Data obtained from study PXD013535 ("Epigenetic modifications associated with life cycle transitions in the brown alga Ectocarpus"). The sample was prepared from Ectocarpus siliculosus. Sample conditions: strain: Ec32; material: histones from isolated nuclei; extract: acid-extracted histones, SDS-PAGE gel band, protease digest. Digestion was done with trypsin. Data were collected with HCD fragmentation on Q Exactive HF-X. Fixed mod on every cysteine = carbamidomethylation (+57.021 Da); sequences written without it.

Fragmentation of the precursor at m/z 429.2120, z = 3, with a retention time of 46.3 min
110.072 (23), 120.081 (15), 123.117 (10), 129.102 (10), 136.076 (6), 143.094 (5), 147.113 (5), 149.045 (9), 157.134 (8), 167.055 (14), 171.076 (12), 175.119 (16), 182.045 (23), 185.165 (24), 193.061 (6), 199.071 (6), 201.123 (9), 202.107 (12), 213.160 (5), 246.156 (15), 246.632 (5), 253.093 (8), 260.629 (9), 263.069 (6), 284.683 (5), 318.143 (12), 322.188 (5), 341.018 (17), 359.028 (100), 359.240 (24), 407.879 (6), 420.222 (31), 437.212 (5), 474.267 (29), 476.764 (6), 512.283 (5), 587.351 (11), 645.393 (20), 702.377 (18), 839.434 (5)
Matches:
  DM(ox)AIHDLDIAR - 99%
Error: +0.7 ppm; Matched intensity: 38%; From protein: Oxidoreductase, NAD-binding, myo-inositol 2-dehydrogenase (Esi_0110_0059, D7FHR9); Organism: Ectocarpus siliculosus; Observed mass: 1284.614 Da; Residues whose order the peaks leave open: D1-M2
Peaks accounted for: Imm-H at 110.072, y(1) at 175.119, b(2)-CH4SO at 199.071, y(2) at 246.156, b(2) at 263.069, int. AIH at 322.188, y(3) at 359.240, p-CH4SO 3+ at 407.879, y(7) 2+ at 420.222, int. AIHD at 437.212, y(4) at 474.267, y(8) 2+ at 476.764, y(9) 2+ at 512.283, y(5) at 587.351, y(6) at 702.377, y(7) at 839.434